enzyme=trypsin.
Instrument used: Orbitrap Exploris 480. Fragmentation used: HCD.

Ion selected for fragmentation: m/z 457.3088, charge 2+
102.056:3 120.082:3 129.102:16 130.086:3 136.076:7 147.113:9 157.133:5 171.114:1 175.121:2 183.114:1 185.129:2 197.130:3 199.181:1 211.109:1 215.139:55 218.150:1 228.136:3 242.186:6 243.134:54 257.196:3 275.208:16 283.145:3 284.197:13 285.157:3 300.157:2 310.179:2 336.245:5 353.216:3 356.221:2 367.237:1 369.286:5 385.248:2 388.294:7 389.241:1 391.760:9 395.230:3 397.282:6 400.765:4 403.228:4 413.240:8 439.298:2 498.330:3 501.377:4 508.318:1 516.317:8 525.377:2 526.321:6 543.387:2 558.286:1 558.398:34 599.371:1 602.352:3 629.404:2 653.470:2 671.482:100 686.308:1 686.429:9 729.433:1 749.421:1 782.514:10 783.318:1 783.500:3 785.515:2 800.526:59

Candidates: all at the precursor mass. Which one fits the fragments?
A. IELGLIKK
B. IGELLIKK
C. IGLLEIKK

A
How many b and y ions match? 13 for A, 10 for B and 9 for C.

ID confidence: 99%
Marked peaks:
  147.113 y1
  275.208 y2
  388.294 y3
  501.377 y4
  558.398 y5
  671.482 y6
  336.245 y6++
  800.526 y7
  400.765 y7++
  243.134 b2
  356.221 b3
  413.240 b4
  526.321 b5
  129.102 y1-H2O
  130.086 y1-NH3
  257.196 y2-H2O
  782.514 y7-H2O
  783.500 y7-NH3
  391.760 y7-H2O++
  395.230 b4-H2O
  508.318 b5-H2O
  215.139 a2
  385.248 a4
  498.330 a5
  171.114 int(LG)
  242.186 int(IK)
  284.197 int(LGL)
  300.157 int(ELG)
  397.282 int(LGLI)
  102.056 imm. E